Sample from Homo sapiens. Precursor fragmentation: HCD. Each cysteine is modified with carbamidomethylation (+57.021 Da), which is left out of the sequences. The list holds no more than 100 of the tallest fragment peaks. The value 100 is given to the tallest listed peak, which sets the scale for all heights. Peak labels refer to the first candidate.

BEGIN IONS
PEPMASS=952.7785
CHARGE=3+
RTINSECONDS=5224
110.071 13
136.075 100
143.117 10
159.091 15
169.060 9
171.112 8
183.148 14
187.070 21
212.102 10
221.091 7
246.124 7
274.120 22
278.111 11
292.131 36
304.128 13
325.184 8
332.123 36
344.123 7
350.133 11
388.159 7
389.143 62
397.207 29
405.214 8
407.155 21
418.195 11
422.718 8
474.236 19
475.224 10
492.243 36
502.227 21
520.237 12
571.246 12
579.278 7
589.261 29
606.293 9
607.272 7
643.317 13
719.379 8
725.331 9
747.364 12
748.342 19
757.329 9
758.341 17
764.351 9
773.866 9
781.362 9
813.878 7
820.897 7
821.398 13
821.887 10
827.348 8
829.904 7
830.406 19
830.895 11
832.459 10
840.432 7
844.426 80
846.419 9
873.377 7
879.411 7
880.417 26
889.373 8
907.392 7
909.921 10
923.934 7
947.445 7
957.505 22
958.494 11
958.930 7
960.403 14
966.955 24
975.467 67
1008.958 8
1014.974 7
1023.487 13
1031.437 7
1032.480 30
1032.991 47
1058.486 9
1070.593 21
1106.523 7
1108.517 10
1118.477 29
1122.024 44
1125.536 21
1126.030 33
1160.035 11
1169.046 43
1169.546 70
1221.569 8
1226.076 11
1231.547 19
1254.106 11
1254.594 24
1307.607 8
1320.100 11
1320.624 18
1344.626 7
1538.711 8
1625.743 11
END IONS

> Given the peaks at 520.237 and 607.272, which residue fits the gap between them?
With a residue mass of 87.032, serine (S) matches the gap of 87.035.

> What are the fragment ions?
y2 = 292.131, y3 = 405.214, y5 = 643.317, y6 = 758.341, y7 = 873.377, y8 = 960.403, y9 = 1031.437, y11 = 1231.547, y12 = 1344.626, y14 = 1538.711, y18^2 = 975.467, y19^2 = 1032.480, y20^2 = 1125.536, y21^2 = 1169.046, y23^2 = 1254.106, b2 = 187.070, b3 = 350.133, b4 = 407.155, b5 = 520.237, b6 = 607.272, b8 = 907.392, b10 = 1118.477, b15 = 1625.743, y2-H2O = 274.120, y18-NH3^2 = 966.955, y19-H2O^2 = 1023.487, y21-H2O^2 = 1160.035, b2-H2O = 169.060, b3-H2O = 332.123, b4-H2O = 389.143, b5-H2O = 502.227, b6-H2O = 589.261, b8-H2O = 889.373, b14-NH3^2 = 748.342, a5 = 492.243, a6 = 579.278, internal GL-CO = 143.117, internal GL = 171.112, internal NP = 212.102, internal GY = 221.091, internal GYG = 278.111, internal PNL = 325.184, internal SWN = 388.159, internal PNLSGH = 606.293, Imm-H = 110.071, Imm-Y = 136.075, Imm-W = 159.091, y20^2 M+1 = 1126.030, y21^2 M+1 = 1169.546

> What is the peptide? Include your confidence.
1. EGYGLSWNPNLSGHLLSASDDHTICL | very high

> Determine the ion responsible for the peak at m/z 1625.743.
m/z 1625.743: b15, the first 15 residues (EGYGLSWNPNLSGHL), charge 1+.

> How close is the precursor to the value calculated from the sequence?
The calculated m/z is 952.7801, so the error is -1.7 ppm.

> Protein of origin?
Histone-binding protein RBBP4 (RBBP4, Q09028), residues 179 to 204.

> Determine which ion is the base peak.
m/z 136.075 is due to Imm-Y, that is, the immonium ion of tyrosine.